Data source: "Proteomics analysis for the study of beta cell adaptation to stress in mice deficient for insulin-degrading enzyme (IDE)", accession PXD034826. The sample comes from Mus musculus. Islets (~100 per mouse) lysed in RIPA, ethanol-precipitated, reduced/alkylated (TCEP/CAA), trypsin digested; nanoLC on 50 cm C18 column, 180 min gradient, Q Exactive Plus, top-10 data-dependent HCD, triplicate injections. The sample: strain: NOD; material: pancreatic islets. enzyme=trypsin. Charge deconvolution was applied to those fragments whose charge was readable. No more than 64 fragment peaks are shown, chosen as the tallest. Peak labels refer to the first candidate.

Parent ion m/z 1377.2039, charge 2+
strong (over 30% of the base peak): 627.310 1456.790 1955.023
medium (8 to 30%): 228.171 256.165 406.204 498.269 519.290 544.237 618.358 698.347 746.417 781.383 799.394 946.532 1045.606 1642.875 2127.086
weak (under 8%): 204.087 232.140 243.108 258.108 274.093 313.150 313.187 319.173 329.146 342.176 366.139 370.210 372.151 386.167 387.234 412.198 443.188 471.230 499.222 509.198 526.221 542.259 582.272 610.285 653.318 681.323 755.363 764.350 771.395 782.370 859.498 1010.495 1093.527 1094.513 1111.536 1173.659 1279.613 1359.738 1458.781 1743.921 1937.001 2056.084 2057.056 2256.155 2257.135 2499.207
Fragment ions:
y2 +GR 232.14
y3 +S 319.17
y4 +S 406.20
y5 +L 519.29
y6 +V 618.36
y7 +Q 746.42
y8 +L 859.50
y9 +S 946.53
y10 +V 1045.61
y11 +Q 1173.66
y12 +W 1359.74
y13 +P 1456.79
y14 +W 1642.88
y15 +T 1743.92
y17 +PN 1955.02
y19 +AT 2127.09
y20 +E 2256.16
b2 +[Carbamidomethyl]-VV 256.17
b3 +G 313.19
b4 +G 370.21
b5 +Q 498.27
b6 +E 627.31
b7 +A 698.35
b8 +T 799.39
b10 +PN 1010.50
b11 +T 1111.54
y17-H2O 1937.00
b6-NH3 610.29
b7-NH3 681.32
b8-H2O 781.38
b8-NH3 782.37
b11-H2O 1093.53
b11-NH3 1094.51
b12-H2O 1279.61
a2 228.17
a8 771.40
int. GGQ 243.11
int. QE 258.11
int. TPN 313.15
int. QEA 329.15
int. VGGQ 342.18
int. GGQE 372.15
int. GQEA 386.17
int. PWQ 412.20
Top hit: [Carbamidomethyl]-VVGGQEATPNTWPWQVSLQVLSSGR (65%)